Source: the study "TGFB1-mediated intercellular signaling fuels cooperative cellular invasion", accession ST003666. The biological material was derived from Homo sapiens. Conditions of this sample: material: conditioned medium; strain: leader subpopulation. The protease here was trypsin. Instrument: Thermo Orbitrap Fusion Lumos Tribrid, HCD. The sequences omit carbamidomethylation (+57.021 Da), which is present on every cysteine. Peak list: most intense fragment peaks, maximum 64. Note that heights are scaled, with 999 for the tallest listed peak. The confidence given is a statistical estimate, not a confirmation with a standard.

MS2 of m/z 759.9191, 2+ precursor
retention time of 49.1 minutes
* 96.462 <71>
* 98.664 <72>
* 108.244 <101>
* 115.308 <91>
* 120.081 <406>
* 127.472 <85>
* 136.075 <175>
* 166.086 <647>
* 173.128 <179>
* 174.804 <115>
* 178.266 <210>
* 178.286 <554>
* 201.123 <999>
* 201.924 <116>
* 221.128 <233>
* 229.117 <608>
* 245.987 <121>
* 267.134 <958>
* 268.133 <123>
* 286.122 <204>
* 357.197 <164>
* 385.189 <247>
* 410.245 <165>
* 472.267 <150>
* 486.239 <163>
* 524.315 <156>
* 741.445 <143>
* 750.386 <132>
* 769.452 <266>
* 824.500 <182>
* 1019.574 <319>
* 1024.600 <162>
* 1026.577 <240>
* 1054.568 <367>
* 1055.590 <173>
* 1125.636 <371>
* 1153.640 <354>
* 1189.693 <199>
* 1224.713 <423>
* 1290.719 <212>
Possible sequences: {"VETGILRPGMVVTF": "very high, 99%"}
Molecular formula: C69H115N17O19S | Theoretical neutral mass: 1517.8276 Da | Mass error: -2.6 ppm | Explained intensity: 58% | Backbone bonds with an ion: 8 of 13 | Protein: Elongation factor 1-alpha 2 (EEF1A2, Q05639) | Residues: 267-280 | Observed mass: 1517.824 Da | Specificity: one end was not made by the enzyme | Residues the ladder does not order: V1-E2, G4-I5, L6-R7, P8-M10
Interpreted peaks:
166.09  y1
267.13  y2
750.39  y7
1019.57  y9
1189.69  y11
1290.72  y12
229.12  b2
769.45  b7
1054.57  b10
1153.64  b11
201.12  a2
1026.58  a10
286.12  int. PGM
385.19  int. PGMV
120.08  Imm-F